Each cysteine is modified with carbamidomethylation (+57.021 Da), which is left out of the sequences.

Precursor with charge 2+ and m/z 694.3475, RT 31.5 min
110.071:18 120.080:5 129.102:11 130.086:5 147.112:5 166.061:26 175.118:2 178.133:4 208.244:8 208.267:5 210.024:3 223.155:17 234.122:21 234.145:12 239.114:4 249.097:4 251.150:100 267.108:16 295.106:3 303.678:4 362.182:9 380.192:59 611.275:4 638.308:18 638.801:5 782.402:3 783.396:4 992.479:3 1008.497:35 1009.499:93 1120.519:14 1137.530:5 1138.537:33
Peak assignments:
y(1): 147.112
y(2): 234.145
y(7): 782.402
y(9): 1008.497
y(10): 1137.530
b(2): 251.150
b(3): 380.192
y(1)-18: 129.102
y(1)-17: 130.086
y(10)-17: 1120.519
b(3)-18: 362.182
a(2): 223.155
int(HE-28): 239.114
int(HE-18): 249.097
int(HE): 267.108
Imm-H: 110.071
Imm-F: 120.080
Assignment: LHEPENSSLFSK - very likely
Molecular formula: C61H94N16O21
Precursor error: +1.8 ppm
Share of listed intensity explained: 57%
Bond coverage: 5 of 11
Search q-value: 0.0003
Measured neutral mass: 1386.680 Da
Stretches of unproven order: L1-H2, P4-E5, N6-F10

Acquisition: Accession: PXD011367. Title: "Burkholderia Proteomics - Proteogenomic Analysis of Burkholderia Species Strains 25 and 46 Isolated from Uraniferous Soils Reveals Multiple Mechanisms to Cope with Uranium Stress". organism=Burkholderia sp. H5.7(2011). Two Burkholderia strains isolated from uranium-contaminated soil were grown in microcosms with or without uranyl nitrate to study how they cope with uranium stress. Cell proteomes from treated and untreated cultures at day 1, the time of maximum uranium depletion, were compared by label-free shotgun proteomics alongside genome sequencing. Sample conditions: strain: SRS-46; genome: SAMN08567954; material: cells; treatment: uranyl nitrate; dose: 1000 µM uranium; time: 1 day; medium: 4 M medium with 0.04% yeast extract. Protease: trypsin. MS instrument: Q Exactive.